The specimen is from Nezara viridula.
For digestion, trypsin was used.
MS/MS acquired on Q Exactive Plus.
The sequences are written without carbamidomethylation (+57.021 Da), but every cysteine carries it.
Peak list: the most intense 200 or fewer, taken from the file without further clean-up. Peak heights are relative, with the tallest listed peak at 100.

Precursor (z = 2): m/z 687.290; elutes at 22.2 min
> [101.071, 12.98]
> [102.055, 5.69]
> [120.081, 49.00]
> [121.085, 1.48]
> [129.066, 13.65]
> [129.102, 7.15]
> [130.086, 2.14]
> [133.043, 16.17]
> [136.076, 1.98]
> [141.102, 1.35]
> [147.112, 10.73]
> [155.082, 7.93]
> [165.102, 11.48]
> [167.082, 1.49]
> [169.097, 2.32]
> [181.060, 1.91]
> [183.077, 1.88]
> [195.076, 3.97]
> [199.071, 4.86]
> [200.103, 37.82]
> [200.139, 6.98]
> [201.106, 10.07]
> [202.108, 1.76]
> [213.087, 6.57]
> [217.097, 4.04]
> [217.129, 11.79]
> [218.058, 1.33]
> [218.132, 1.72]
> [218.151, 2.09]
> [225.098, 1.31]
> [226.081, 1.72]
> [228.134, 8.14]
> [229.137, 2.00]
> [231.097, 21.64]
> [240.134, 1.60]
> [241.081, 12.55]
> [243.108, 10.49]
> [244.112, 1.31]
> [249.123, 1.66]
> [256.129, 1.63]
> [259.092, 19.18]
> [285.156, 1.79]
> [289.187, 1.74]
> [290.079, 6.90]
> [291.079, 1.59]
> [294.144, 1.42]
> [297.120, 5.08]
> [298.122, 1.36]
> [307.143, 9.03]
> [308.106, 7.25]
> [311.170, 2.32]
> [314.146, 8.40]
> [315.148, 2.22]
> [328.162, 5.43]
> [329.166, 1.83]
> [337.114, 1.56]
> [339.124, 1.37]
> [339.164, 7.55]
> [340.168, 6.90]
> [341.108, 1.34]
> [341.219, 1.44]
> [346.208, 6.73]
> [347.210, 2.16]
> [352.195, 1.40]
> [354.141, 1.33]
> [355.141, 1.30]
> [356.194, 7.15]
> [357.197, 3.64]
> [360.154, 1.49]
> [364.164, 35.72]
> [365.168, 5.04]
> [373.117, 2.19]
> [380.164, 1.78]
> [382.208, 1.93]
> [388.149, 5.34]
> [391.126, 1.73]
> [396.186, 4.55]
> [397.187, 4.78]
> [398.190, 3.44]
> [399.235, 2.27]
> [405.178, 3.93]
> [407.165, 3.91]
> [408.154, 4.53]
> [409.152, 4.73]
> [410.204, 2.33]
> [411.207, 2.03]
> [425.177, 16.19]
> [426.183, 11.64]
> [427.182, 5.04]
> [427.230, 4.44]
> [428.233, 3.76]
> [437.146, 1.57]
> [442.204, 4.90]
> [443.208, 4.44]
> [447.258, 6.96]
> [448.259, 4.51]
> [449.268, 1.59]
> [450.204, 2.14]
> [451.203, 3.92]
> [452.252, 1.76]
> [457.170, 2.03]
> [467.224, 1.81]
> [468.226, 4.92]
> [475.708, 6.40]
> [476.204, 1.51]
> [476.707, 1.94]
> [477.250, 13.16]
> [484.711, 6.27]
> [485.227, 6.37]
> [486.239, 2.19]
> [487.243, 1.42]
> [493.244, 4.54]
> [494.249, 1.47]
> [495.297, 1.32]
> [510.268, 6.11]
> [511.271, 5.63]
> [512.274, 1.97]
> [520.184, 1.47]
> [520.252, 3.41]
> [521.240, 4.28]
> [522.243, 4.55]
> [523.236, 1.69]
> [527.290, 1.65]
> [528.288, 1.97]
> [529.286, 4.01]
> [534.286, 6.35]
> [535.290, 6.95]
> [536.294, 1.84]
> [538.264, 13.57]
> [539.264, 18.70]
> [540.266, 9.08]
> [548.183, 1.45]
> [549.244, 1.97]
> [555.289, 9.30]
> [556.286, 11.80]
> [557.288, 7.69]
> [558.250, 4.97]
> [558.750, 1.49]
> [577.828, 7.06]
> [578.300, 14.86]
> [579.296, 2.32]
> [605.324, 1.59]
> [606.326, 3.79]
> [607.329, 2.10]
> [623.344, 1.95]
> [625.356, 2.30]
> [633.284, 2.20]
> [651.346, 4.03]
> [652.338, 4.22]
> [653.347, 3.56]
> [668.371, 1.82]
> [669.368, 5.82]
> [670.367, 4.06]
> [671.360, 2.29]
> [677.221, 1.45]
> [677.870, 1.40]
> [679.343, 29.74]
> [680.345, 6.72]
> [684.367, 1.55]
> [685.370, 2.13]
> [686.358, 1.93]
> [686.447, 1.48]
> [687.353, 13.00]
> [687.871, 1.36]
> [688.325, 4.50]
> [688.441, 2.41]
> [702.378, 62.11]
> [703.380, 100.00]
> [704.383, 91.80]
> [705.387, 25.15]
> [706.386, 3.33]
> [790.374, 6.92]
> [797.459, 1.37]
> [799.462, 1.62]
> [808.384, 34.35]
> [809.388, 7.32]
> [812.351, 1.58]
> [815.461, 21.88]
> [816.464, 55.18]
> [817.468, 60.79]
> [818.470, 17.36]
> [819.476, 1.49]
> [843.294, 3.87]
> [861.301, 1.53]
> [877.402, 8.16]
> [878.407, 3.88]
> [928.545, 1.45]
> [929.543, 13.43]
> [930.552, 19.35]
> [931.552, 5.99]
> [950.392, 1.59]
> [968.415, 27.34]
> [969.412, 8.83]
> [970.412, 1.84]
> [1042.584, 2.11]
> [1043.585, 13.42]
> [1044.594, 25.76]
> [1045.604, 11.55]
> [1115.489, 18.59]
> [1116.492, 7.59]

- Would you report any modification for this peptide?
  No reportable modification.

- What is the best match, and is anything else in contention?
  EEFCETTIGCK
Match confidence: firm, 99%

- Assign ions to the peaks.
  a(1)+ 102.055; immonium F 120.081; immonium F isotope 121.085; y(1)-H2O+ 129.102; y(1)-NH3+ 130.086; immonium C(cam) 133.043; y(1)+ 147.112; a(2)+ 231.097; b(2)-H2O+ 241.081; b(2)+ 259.092; y(2)+ 307.143; y(3)+ 364.164; y(3)+ isotope 365.168; int CET-H2O 373.117; b(3)-H2O+ 388.149; int CET 391.126; y(7)-NH3++ 396.186; int EFC 437.146; y(8)-H2O++ 475.708; y(4)+ 477.250; y(8)++ 484.711; b(4)-H2O+ 548.183; y(9)-H2O++ 549.244; y(9)++ 558.250; y(9)++ isotope 558.750; y(5)+ 578.300; b(5)-H2O+ 677.221; y(6)+ 679.343; y(6)+ isotope 680.345; y(7)-H2O+ 790.374; y(7)+ 808.384; y(7)+ isotope 809.388; y(8)+ 968.415; y(8)+ isotope 969.412; y(8)+ 2nd isotope 970.412; y(9)+ 1115.489; y(9)+ isotope 1116.492

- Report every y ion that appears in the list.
  y1, y2, y3, y4, y5, y6, y7, y8 and y9.

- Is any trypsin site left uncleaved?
  Missed sites: 0.

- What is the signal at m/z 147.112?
  That's y(1)+ at m/z 147.112, in other words the last residue (K), charge 1+.